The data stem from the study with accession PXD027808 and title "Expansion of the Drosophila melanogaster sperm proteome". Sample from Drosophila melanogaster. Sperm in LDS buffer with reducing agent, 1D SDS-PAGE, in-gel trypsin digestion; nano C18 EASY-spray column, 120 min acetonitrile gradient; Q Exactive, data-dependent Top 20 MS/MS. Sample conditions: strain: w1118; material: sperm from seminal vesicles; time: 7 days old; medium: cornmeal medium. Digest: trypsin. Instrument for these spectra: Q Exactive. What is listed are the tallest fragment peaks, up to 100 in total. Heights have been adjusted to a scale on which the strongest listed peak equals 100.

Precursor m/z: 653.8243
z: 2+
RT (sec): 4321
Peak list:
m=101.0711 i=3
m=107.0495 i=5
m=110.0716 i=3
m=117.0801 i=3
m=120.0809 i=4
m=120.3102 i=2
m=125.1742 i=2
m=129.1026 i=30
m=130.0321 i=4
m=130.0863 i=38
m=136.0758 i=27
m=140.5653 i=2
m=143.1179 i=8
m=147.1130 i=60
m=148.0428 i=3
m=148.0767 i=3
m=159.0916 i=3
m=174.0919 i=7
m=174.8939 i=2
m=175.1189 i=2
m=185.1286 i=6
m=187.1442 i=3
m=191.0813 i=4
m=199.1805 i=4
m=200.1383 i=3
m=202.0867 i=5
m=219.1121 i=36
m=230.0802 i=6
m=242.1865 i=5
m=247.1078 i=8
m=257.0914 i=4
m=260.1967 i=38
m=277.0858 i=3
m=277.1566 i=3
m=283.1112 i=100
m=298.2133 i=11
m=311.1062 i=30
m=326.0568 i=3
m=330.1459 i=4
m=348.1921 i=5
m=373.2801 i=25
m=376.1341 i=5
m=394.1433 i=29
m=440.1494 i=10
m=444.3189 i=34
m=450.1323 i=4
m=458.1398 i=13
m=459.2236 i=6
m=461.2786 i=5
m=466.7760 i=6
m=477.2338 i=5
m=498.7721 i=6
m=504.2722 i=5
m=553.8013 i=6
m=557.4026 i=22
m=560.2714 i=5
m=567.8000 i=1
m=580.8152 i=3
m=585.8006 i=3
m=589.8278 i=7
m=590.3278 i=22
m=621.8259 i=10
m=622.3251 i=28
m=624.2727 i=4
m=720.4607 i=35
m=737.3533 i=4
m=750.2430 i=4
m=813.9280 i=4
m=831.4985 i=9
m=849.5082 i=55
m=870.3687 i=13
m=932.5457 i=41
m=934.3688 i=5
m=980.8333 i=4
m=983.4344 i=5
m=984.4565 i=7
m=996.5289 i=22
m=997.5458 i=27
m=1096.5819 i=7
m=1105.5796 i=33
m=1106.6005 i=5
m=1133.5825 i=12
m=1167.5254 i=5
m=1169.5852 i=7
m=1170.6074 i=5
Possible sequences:
  M(+15.99)YM(+15.99)EYLALIK	confident
Mods: oxidation on M1 and oxidation on M3; Elemental formula: C60H95N11O17S2; Precursor neutral mass: 1305.634 Da; Order not shown by the fragments: M1-Y2
Matched peaks: 129.1026 (y1-H2O), 130.0863 (y1-NH3), 136.0758 (immonium Y), 147.1130 (y1), 185.1286 (int. LA), 242.1865 (y2-H2O), 247.1078 (b2-CH4SO), 260.1967 (y2), 277.0858 (int. M(+15.99)E), 277.1566 (int. YL), 283.1112 (a2), 298.2133 (int. LAL), 311.1062 (b2), 348.1921 (int. YLA), 373.2801 (y3), 394.1433 (b3-CH4SO), 440.1494 (int. YM(+15.99)E), 444.3189 (y4), 458.1398 (b3), 461.2786 (int. YLAL), 466.7760 (y8-CH4SO²⁺), 477.2338 (int. EYLA), 498.7721 (y8²⁺), 557.4026 (y5), 621.8259 (precursor-CH4SO²⁺), 720.4607 (y6), 750.2430 (b5), 831.4985 (y7-H2O), 849.5082 (y7), 870.3687 (b7-CH4SO), 932.5457 (y8-CH4SO), 934.3688 (b7)